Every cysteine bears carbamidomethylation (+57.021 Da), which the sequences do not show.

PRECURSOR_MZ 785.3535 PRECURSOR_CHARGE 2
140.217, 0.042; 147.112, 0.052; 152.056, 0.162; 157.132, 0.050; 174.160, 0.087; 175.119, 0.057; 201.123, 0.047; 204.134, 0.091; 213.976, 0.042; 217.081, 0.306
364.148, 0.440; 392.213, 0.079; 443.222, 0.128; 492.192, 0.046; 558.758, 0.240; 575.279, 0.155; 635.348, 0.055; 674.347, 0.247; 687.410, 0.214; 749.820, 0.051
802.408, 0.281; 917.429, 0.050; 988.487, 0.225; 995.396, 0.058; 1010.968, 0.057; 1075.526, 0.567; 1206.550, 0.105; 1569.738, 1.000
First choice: TDFMSWQVDQQGK
Confidence in the match: confident
Formula: C68H100N18O23S
Intensity explained: 53%
From protein: U3 small nucleolar ribonucleoprotein protein imp3 (C48B6.2, O01513)
Residues: 16-28
Taxon: Caenorhabditis elegans
Order not fixed by the main ion series: T1-D2, D9-Q11
Peak labels:
140.217, 0.042 = ?; 147.112, 0.052 = y1; 152.056, 0.162 = ?; 157.132, 0.050 = ?; 174.160, 0.087 = ?; 175.119, 0.057 = ?; 201.123, 0.047 = ?; 204.134, 0.091 = y2; 213.976, 0.042 = ?; 217.081, 0.306 = b2
364.148, 0.440 = b3; 392.213, 0.079 = ?; 443.222, 0.128 = y4-NH3; 492.192, 0.046 = ?; 558.758, 0.240 = ?; 575.279, 0.155 = y5; 635.348, 0.055 = ?; 674.347, 0.247 = y6; 687.410, 0.214 = ?; 749.820, 0.051 = ?
802.408, 0.281 = y7; 917.429, 0.050 = ?; 988.487, 0.225 = y8; 995.396, 0.058 = ?; 1010.968, 0.057 = ?; 1075.526, 0.567 = y9; 1206.550, 0.105 = y10; 1569.738, 1.000 = ?

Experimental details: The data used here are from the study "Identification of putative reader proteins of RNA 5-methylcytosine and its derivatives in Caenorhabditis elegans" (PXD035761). Biological source: Caenorhabditis elegans. The sample: material: whole worm lysate, RNA bait pulldown; time: gravid adult; medium: NGM plates with E. coli HB101. The digesting enzyme was trypsin. What were the spectra measured on? Q Exactive. Fragment m/z values are singly charged equivalents where a charge could be assigned, and as recorded otherwise.